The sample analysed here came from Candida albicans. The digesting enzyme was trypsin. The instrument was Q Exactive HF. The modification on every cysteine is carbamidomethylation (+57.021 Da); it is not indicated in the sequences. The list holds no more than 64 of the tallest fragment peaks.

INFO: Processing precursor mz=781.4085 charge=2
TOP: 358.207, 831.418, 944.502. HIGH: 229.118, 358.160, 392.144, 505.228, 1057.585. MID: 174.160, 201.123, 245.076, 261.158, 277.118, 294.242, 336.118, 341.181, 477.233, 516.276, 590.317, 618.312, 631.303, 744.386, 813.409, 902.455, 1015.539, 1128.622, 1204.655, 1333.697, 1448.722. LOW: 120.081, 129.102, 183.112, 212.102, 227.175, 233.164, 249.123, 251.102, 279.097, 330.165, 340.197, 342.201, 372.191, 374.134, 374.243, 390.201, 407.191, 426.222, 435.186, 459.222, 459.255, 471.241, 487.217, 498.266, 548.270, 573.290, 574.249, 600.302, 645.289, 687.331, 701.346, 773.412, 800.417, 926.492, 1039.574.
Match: IDEFLLSLDGTPNK
Confidence: 99%
Alternative assignments: nothing close
PTMs: none
Formula: C70H112N16O24
Theoretical neutral mass: 1560.8035 Da
Bonds covered: 12 of 13
Source protein: Enolase 1 (ENO1, P30575)
Explained peaks: 261.16 = y2+, 358.21 = y3+, 459.26 = y4+, 516.28 = y5+, 631.30 = y6+, 744.39 = y7+, 831.42 = y8+, 944.50 = y9+, 1057.59 = y10+, 1204.66 = y11+, 1333.70 = y12+, 1448.72 = y13+, 229.12 = b2+, 358.16 = b3+, 505.23 = b4+, 618.31 = b5+, 129.10 = y1-H2O+, 340.20 = y3-H2O+, 341.18 = y3-NH3+, 498.27 = y5-H2O+, 813.41 = y8-H2O+, 926.49 = y9-H2O+, 1039.57 = y10-H2O+, 487.22 = b4-H2O+, 600.30 = b5-H2O+, 800.42 = b7-H2O+, 201.12 = a2+, 330.17 = a3+, 477.23 = a4+, 590.32 = a5+, 212.10 = internal-PN, 227.18 = internal-LL, 245.08 = internal-DE, 249.12 = internal-EF-CO, 277.12 = internal-EF, 372.19 = internal-EFL-H2O, 374.13 = internal-DEF-H2O, 374.24 = internal-FLL, 390.20 = internal-EFL, 392.14 = internal-DEF, 120.08 = immonium F